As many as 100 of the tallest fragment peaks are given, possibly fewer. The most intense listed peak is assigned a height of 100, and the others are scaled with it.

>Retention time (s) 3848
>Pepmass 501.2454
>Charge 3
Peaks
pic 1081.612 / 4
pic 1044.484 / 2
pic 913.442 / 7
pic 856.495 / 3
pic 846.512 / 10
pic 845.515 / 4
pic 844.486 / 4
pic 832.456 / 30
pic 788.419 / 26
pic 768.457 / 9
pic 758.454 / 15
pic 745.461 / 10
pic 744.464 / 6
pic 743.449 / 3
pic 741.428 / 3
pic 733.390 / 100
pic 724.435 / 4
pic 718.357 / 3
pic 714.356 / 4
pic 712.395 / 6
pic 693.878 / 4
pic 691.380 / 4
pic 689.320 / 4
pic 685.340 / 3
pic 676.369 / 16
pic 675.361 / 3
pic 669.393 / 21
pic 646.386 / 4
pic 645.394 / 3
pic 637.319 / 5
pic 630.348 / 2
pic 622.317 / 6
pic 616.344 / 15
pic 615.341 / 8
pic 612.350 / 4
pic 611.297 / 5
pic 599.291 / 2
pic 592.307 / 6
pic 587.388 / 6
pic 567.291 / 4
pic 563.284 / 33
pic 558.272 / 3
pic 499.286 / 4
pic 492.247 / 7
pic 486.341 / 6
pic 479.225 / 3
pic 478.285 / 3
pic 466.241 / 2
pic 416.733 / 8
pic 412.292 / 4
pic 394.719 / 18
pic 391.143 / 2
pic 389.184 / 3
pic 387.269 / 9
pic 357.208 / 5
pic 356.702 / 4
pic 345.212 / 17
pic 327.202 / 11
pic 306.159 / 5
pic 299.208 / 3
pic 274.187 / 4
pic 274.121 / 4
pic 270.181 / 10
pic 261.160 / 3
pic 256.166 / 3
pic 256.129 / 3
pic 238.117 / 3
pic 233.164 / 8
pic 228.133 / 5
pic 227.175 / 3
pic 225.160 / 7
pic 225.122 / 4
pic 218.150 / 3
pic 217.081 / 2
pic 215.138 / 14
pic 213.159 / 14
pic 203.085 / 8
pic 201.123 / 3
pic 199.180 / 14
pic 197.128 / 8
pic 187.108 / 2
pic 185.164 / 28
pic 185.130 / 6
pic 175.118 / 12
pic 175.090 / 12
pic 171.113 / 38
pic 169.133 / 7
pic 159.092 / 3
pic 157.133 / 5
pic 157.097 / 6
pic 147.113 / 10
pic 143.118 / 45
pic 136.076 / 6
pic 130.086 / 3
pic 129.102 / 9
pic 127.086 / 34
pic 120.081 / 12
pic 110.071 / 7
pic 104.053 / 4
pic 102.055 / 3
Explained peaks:
* 175.118 = y_1
* 599.291 = y_5
* 913.442 = y_8
* 1044.484 = y_9
* 558.272 = y_10²⁺
* 203.085 = b_2
* 274.121 = b_3
* 175.090 = a_2
* 102.055 = imm(E)
* 104.053 = imm(M)
* 110.071 = imm(H)
First choice: AMALAMSLNESHAR [90%]
PTMs: none
Calculated monoisotopic mass: 1500.7177 Da
Mass error: -2.2 ppm
Share of listed intensity explained: 7%
Measured neutral mass: 1500.714 Da
Order taken from the database: A1-M2, S7-N9, E10-A13
Likely co-fragmented peptide: GLVGIAM[+15.9949]PTK, charge 2, m/z 501.79; its peaks: y_1 147.113, b_2 171.113, b_3 270.181, b_4 327.202, y_3 345.212, y_4 492.247, y_5 563.284, y_6 676.369, y_7 733.390, y_8 832.456

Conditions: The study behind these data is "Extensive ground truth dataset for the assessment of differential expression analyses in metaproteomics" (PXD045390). Proteolytic enzyme: trypsin. Fragmentation by HCD; spectra measured on Orbitrap Exploris 480.